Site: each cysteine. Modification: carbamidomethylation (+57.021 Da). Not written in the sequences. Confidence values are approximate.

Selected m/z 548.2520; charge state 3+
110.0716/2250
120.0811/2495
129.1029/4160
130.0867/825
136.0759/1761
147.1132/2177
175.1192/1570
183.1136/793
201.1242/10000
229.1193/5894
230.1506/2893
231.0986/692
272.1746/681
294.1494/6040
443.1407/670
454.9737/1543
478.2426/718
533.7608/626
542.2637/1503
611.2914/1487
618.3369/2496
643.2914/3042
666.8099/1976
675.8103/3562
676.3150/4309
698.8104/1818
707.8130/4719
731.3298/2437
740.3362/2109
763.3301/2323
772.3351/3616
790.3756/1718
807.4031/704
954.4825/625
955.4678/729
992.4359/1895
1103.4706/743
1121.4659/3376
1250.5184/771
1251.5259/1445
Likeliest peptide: VEESDEFIREDM[Oxidation]K (confidence 99%)
Modifications: oxidation on M12
Formula: C68H107N17O28S
Calculated monoisotopic mass: 1641.7192 Da
Precursor mass error: +9.1 ppm
Share of listed intensity explained: 71%
Bonds covered: 8 of 12
Source protein: Stromal interaction molecule 2 (STIM2, Q9P246)
Order not shown by the fragments: S4-D5, I8-D11
Fragment assignments:
110.0716/2250 <unassigned>
120.0811/2495 <imm. F>
129.1029/4160 <y1-H2O+>
130.0867/825 <y1-NH3+>
136.0759/1761 <unassigned>
147.1132/2177 <y1+>
175.1192/1570 <unassigned>
183.1136/793 <unassigned>
201.1242/10000 <a2+>
229.1193/5894 <b2+>
230.1506/2893 <y2-CH4SO+>
231.0986/692 <unassigned>
272.1746/681 <unassigned>
294.1494/6040 <y2+>
443.1407/670 <unassigned>
454.9737/1543 <unassigned>
478.2426/718 <unassigned>
533.7608/626 <unassigned>
542.2637/1503 <y8++>
611.2914/1487 <y10-CH4SO++>
618.3369/2496 <unassigned>
643.2914/3042 <y10++>
666.8099/1976 <unassigned>
675.8103/3562 <y11-CH4SO++>
676.3150/4309 <y5-H2O+>
698.8104/1818 <y11-H2O++>
707.8130/4719 <y11++>
731.3298/2437 <unassigned>
740.3362/2109 <y12-CH4SO++>
763.3301/2323 <y12-H2O++>
772.3351/3616 <y12++>
790.3756/1718 <y6-NH3+>
807.4031/704 <y6+>
954.4825/625 <y7+>
955.4678/729 <unassigned>
992.4359/1895 <unassigned>
1103.4706/743 <unassigned>
1121.4659/3376 <unassigned>
1250.5184/771 <unassigned>
1251.5259/1445 <unassigned>

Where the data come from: Sample from Homo sapiens. Tandem mass spectra were obtained by HCD.